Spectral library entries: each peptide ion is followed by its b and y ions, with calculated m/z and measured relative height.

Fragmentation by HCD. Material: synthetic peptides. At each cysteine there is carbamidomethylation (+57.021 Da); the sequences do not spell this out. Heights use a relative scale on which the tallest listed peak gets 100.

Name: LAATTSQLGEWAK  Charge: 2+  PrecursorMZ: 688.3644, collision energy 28
1. [147.113:19.8] <y1>
2. [185.128:100.0] <b2>
3. [218.150:14.9] <y2>
4. [256.166:41.9] <b3>
5. [357.213:15.6] <b4>
6. [404.229:19.5] <y3>
7. [458.261:5.1] <b5>
8. [510.261:5.3] <y9(2+)>
9. [533.272:10.2] <y4>
10. [560.785:7.4] <y10(2+)>
11. [590.293:53.6] <y5>
12. [596.304:17.5] <y11(2+)>
13. [673.352:13.6] <b7>
14. [703.377:41.5] <y6>
15. [786.436:6.6] <b8>
16. [831.436:24.1] <y7>
17. [843.457:4.5] <b9>
18. [918.468:77.1] <y8>
19. [972.500:5.4] <b10>
20. [1019.516:74.8] <y9>
21. [1120.563:56.0] <y10>
22. [1191.600:63.1] <y11>
23. [1262.638:17.1] <y12>

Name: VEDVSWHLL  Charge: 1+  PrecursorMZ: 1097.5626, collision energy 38
1. [229.118:36.2] <b2>
2. [344.145:100.0] <b3>
3. [382.245:47.3] <y3>
4. [530.246:15.8] <b5>

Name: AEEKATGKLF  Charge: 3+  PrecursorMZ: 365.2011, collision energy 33
1. [166.086:100.0] <y1>
2. [201.087:28.8] <b2>
3. [279.170:30.7] <y2>
4. [283.171:4.8] <y5(2+)>
5. [330.130:1.9] <b3>
6. [382.737:15.2] <y7(2+)>
7. [407.265:9.9] <y3>
8. [458.225:17.8] <b4>
9. [464.287:21.3] <y4>
10. [529.262:3.5] <b5>
11. [565.334:18.6] <y5>
12. [636.372:24.3] <y6>
13. [764.466:7.3] <y7>

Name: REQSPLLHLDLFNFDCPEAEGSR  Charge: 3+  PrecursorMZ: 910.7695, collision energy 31
1. [175.119:5.8] <y1>
2. [319.172:9.1] <y3>
3. [373.177:2.6] <y7(2+)>
4. [414.210:1.5] <b3>
5. [448.215:2.5] <y4>
6. [453.193:1.4] <y8(2+)>
7. [481.264:36.0] <b8(2+)>
8. [501.242:5.1] <b4>
9. [519.252:6.7] <y5>
10. [537.806:14.2] <b9(2+)>
11. [595.320:100.0] <b10(2+)>
12. [648.295:1.7] <y6>
13. [651.862:32.3] <b11(2+)>
14. [711.378:16.4] <b6>
15. [725.396:13.4] <b12(2+)>
16. [745.348:17.6] <y7>
17. [782.418:18.5] <b13(2+)>
18. [824.462:44.6] <b7>
19. [855.952:6.8] <b14(2+)>
20. [913.465:10.9] <b15(2+)>
21. [953.923:6.4] <y16(2+)>
22. [961.521:7.2] <b8>
23. [993.481:5.5] <b16(2+)>
24. [1020.405:15.9] <y9>
25. [1074.605:2.9] <b9>
26. [1106.528:1.2] <b18(2+)>
27. [1167.474:13.1] <y10>
28. [1189.632:3.8] <b10>
29. [1206.568:2.2] <b20(2+)>
30. [1281.516:22.1] <y11>
31. [1302.716:2.0] <b11>
32. [1428.585:14.1] <y12>
33. [1449.785:1.9] <b12>
34. [1541.669:6.2] <y13>
35. [1656.696:9.7] <y14>
36. [1769.780:3.8] <y15>

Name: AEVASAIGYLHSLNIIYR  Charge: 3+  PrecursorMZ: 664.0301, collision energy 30
1. [175.119:9.2] <y1>
2. [201.087:100.0] <b2>
3. [300.155:42.4] <b3>
4. [338.182:6.0] <y2>
5. [371.193:8.7] <b4>
6. [451.266:7.9] <y3>
7. [508.288:13.5] <y8(2+)>
8. [646.362:12.8] <y10(2+)>
9. [674.872:44.7] <y11(2+)>
10. [678.393:9.6] <y5>
11. [731.414:42.0] <y12(2+)>
12. [766.933:24.9] <y13(2+)>
13. [791.477:8.1] <y6>
14. [810.449:82.9] <y14(2+)>
15. [845.967:91.9] <y15(2+)>
16. [878.509:35.6] <y7>
17. [895.502:56.8] <y16(2+)>
18. [1015.568:39.7] <y8>
19. [1128.652:15.4] <y9>
20. [1291.716:4.7] <y10>
21. [1348.737:12.6] <y11>

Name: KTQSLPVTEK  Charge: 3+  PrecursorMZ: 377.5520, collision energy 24
1. [147.113:11.1] <y1>
2. [223.124:2.0] <b4(2+)>
3. [230.150:1.2] <b2>
4. [276.155:3.4] <y2>
5. [279.666:1.0] <b5(2+)>
6. [287.166:57.5] <y5(2+)>
7. [328.192:1.8] <b6(2+)>
8. [358.208:3.4] <b3>
9. [377.203:50.9] <y3>
10. [445.241:58.2] <b4>
11. [451.253:0.7] <y8(2+)>
12. [476.271:13.8] <y4>
13. [558.325:19.5] <b5>
14. [573.324:100.0] <y5>

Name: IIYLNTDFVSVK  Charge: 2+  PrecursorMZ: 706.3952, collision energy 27
1. [147.113:3.7] <y1>
2. [227.175:55.6] <b2>
3. [246.181:2.1] <y2>
4. [333.213:11.4] <y3>
5. [390.239:31.0] <b3>
6. [432.282:3.8] <y4>
7. [455.237:0.7] <y8(2+)>
8. [503.323:3.1] <b4>
9. [511.779:1.0] <y9(2+)>
10. [579.350:6.7] <y5>
11. [593.311:13.4] <y10(2+)>
12. [617.366:1.2] <b5>
13. [649.853:2.8] <y11(2+)>
14. [694.377:7.3] <y6>
15. [718.413:0.2] <b6>
16. [795.425:16.4] <y7>
17. [833.440:0.8] <b7>
18. [909.468:61.1] <y8>
19. [1022.552:39.4] <y9>
20. [1079.577:0.3] <b9>
21. [1185.615:100.0] <y10>
22. [1298.699:4.8] <y11>